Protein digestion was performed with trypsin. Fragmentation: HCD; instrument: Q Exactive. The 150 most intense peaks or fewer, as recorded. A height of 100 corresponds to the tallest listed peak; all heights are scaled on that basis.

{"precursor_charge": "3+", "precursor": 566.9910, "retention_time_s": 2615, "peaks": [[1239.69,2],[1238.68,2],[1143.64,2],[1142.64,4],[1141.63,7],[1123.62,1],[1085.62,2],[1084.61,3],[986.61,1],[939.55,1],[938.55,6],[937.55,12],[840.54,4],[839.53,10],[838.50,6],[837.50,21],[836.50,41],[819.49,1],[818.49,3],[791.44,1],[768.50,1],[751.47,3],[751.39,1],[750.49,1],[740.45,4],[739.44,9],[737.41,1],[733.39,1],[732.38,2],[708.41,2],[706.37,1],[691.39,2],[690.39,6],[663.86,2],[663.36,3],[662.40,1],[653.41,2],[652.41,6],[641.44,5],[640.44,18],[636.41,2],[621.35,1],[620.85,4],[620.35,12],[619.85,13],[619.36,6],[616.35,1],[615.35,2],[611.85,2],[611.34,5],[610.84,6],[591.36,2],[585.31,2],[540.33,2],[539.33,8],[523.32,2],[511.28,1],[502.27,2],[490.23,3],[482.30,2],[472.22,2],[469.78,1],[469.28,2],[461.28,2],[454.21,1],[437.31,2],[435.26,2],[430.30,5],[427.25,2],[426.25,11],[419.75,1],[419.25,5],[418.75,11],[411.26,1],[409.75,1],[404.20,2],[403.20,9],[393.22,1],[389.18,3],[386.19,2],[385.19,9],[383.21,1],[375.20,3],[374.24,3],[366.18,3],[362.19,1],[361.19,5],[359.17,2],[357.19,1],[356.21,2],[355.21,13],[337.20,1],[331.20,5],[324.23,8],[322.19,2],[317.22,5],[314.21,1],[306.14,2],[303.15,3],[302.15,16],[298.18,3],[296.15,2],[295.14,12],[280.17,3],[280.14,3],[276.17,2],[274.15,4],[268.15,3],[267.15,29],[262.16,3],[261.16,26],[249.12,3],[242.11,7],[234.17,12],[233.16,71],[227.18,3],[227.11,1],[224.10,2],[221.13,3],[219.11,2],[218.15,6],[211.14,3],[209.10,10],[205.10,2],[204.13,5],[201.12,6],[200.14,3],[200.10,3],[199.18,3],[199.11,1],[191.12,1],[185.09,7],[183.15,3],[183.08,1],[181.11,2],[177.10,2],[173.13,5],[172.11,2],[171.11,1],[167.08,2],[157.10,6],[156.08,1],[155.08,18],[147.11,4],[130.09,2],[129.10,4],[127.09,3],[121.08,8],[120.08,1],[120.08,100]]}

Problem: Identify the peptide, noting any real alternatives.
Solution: FIISPGFTPSLLAHAK
ID confidence: 0.99

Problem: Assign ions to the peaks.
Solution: 120.08 -> Imm-F, 121.08 -> Imm-F isotope, 127.09 -> int. PG-CO, 129.10 -> y1-H2O, 130.09 -> y1-NH3, 147.11 -> y1, 155.08 -> int. PG, 156.08 -> int. PG isotope, 157.10 -> int. SP-CO, 167.08 -> int. SP-H2O, 171.11 -> int. TP-CO, 177.10 -> int. GF-CO, 181.11 -> int. AH-CO, 185.09 -> int. SP, 199.11 -> int. TP, 199.18 -> int. II-CO, 200.14 -> y2-H2O, 201.12 -> y2-NH3, 205.10 -> int. GF, 209.10 -> int. AH, 218.15 -> y2, 221.13 -> int. FT-CO, 224.10 -> int. SPG-H2O, 227.18 -> int. II, 233.16 -> a2, 234.17 -> a2 isotope, 242.11 -> int. SPG, 249.12 -> int. FT, 261.16 -> b2, 262.16 -> b2 isotope, 280.14 -> int. AHA, 280.17 -> int. ISP-H2O, 298.18 -> int. ISP, 302.15 -> int. PGF, 303.15 -> int. PGF isotope, 306.14 -> int. GFT, 314.21 -> int. IIS, 322.19 -> int. LAH, 337.20 -> y3-H2O, 355.21 -> y3, 356.21 -> y3 isotope, 374.24 -> b3, 389.18 -> int. SPGF, 393.22 -> int. LAHA, 403.20 -> int. PGFT, 404.20 -> int. PGFT isotope, 409.75 -> y8-H2O++, 411.26 -> int. IISP, 418.75 -> y8++, 419.25 -> y8++ isotope, 419.75 -> y8++ 2nd isotope, 426.25 -> y4, 427.25 -> y4 isotope, 461.28 -> b4, 469.28 -> y9++, 469.78 -> y9++ isotope, 482.30 -> int. PSLLA, 539.33 -> y5, 540.33 -> y5 isotope, 610.84 -> y12-H2O++, 611.34 -> y12-H2O++ isotope, 611.85 -> y12-H2O++ 2nd isotope, 615.35 -> b6, 616.35 -> b6 isotope, 619.36 -> int. PSLLAH, 619.85 -> y12++, 620.35 -> y12++ isotope, 620.85 -> y12++ 2nd isotope, 621.35 -> y12++ 3rd isotope, 652.41 -> y6, 653.41 -> y6 isotope, 663.36 -> y13++, 663.86 -> y13++ isotope, 739.44 -> y7, 740.45 -> y7 isotope, 818.49 -> y8-H2O, 819.49 -> y8-H2O isotope, 836.50 -> y8, 837.50 -> y8 isotope, 838.50 -> y8 2nd isotope, 937.55 -> y9, 938.55 -> y9 isotope, 939.55 -> y9 2nd isotope, 1084.61 -> y10, 1085.62 -> y10 isotope, 1123.62 -> y11-H2O, 1141.63 -> y11, 1142.64 -> y11 isotope, 1143.64 -> y11 2nd isotope, 1238.68 -> y12, 1239.69 -> y12 isotope
Further peaks fit a co-eluting peptide: FFAQPILLGK/2 at m/z 567.34, with 204.13 -> y2, 295.14 -> b2, 317.22 -> y3, 366.18 -> b3, 430.30 -> y4, 640.44 -> y6, 768.50 -> y7, 839.53 -> y8, 986.61 -> y9